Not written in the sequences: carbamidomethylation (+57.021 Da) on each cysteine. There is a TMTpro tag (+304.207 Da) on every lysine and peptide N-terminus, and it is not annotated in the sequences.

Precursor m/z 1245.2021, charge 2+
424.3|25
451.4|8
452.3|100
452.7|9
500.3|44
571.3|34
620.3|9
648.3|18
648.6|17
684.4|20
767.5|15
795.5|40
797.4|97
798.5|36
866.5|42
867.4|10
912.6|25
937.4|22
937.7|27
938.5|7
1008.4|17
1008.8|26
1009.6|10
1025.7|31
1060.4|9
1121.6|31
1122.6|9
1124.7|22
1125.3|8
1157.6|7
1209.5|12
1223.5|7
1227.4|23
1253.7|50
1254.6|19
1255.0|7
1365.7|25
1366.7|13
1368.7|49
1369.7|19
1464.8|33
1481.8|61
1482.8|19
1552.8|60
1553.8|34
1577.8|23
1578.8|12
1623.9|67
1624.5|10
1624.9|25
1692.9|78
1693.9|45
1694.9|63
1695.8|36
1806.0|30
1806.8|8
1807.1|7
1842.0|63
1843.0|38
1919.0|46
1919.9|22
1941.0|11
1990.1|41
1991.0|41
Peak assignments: 500.3: y4, 571.3: y5, 684.4: y6, 797.4: y7, 912.6: y8, 1025.7: y9, 1124.7: y10, 1253.7: y11, 1368.7: y12, 1481.8: y13, 1552.8: y14, 1623.9: y15, 1694.9: y16, 1842.0: y17, 1941.0: y18, 452.3: b1, 648.3: b3, 795.5: b4, 866.5: b5, 937.7: b6, 1008.4: b7, 1121.6: b8, 1365.7: b10, 1464.8: b11, 1577.8: b12, 1692.9: b13, 1806.0: b14, 1919.0: b15, 1990.1: b16, 424.3: a1, 620.3: a3, 767.5: a4, 798.5: y7 M+1, 867.4: b5 M+1, 938.5: b6 M+1, 1122.6: b8 M+1, 1254.6: y11 M+1, 1366.7: b10 M+1, 1369.7: y12 M+1, 1482.8: y13 M+1, 1553.8: y14 M+1, 1578.8: b12 M+1, 1693.9: b13 M+1, 1695.8: y16 M+1, 1843.0: y17 M+1, 1919.9: b15 M+1, 1991.0: b16 M+1
Leading candidate: FPVFAAALDEVLDLLAPEVR
Match confidence: 99%
Calculated mass: 2488.3902 Da
Precursor error: -0.2 ppm
Explained intensity: 89%
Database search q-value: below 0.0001
Observed mass: 2488.390 Da
Order not fixed by the main ion series: P17-R20

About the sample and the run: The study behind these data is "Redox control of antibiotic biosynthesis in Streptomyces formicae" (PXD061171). Taxonomy: Streptomyces formicae. Sample details: material: whole-cell biomass; medium: SFM agar; time: 5 days growth. Proteins were cut into peptides with trypsin. The mass spectrometer used was Orbitrap Eclipse, with CID as the fragmentation method. The fragment scans are low resolution (about ±0.5 m/z).